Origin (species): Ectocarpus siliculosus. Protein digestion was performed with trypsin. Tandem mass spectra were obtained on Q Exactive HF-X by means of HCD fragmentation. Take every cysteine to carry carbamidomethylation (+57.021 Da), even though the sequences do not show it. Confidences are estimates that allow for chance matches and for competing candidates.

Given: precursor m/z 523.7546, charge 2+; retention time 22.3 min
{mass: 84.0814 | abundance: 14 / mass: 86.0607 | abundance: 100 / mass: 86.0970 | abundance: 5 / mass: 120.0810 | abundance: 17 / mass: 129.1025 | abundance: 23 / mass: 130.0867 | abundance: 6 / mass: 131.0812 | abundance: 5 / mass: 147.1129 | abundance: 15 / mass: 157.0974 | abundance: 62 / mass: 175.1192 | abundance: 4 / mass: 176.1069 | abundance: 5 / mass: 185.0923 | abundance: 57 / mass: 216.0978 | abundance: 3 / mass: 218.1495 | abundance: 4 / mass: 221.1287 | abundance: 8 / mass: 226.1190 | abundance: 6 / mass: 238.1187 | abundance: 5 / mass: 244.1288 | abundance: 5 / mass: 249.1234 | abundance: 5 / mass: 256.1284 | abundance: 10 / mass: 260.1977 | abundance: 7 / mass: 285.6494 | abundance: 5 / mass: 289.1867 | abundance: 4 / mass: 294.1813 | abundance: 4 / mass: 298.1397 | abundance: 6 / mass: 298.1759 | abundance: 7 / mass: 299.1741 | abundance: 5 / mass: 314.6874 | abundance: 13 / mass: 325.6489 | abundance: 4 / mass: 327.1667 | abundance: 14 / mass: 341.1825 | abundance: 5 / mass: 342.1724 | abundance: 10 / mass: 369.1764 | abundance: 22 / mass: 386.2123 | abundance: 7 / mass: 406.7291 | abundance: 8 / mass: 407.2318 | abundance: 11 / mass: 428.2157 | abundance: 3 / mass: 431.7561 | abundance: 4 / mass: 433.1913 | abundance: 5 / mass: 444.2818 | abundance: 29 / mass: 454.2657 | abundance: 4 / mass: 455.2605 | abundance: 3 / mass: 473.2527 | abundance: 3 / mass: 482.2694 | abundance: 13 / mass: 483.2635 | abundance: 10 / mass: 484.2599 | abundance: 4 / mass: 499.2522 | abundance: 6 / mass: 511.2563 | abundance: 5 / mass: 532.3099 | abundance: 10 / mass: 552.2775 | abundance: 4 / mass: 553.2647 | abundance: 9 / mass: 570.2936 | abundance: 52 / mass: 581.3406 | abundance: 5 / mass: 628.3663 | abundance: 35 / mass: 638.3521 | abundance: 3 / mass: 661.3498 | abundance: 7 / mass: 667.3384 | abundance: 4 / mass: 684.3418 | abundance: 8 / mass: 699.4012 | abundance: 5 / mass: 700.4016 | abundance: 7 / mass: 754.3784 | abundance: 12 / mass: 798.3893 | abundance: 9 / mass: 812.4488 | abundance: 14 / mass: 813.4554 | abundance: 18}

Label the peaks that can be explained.
y5 570.2936
imm(F) 120.0810
y5-NH3 553.2647
y7 798.3893
a2 221.1287
y6 684.3418
y3 386.2123
y5++ 285.6494
b2 249.1234
y1 175.1192
y4 473.2527

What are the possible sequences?
FTNNPSPNR
Est. probability: 99%

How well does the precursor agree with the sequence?
From the calculated m/z, 523.7543, an error of +0.5 ppm follows.

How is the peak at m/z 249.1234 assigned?
For m/z 249.1234, the assignment is b2: the first 2 residues (FT), charge 1+.

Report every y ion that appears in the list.
y1, y3, y4, y5, y6 and y7.

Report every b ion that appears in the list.
b2.